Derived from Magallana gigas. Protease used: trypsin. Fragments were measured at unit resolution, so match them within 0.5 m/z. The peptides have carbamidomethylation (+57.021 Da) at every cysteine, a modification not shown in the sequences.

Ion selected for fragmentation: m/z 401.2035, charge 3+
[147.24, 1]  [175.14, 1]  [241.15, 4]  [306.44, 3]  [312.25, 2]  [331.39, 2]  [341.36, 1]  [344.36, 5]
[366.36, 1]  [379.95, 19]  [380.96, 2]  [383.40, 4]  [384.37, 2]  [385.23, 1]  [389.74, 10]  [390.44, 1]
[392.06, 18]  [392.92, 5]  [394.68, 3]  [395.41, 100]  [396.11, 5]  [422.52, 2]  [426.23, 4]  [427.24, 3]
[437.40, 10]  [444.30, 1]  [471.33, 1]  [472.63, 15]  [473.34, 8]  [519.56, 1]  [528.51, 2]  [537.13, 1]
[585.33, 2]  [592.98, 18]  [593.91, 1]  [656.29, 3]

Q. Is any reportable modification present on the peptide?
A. No modification to report.

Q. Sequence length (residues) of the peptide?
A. The peptide has 10 residues.

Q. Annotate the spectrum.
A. {"y5++": 306.44, "y6++": 379.95, "y7++": 437.40, "y8++": 472.63, "b2-NH3": 241.15, "b4-H2O": 426.23, "b6-H2O++": 344.36, "precursor-H2O+++": 395.41}

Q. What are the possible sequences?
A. QEADFNRPPK (99%)

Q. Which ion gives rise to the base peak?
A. The ion observed at m/z 395.41 is precursor-H2O+++. It represents the whole peptide after loss of water.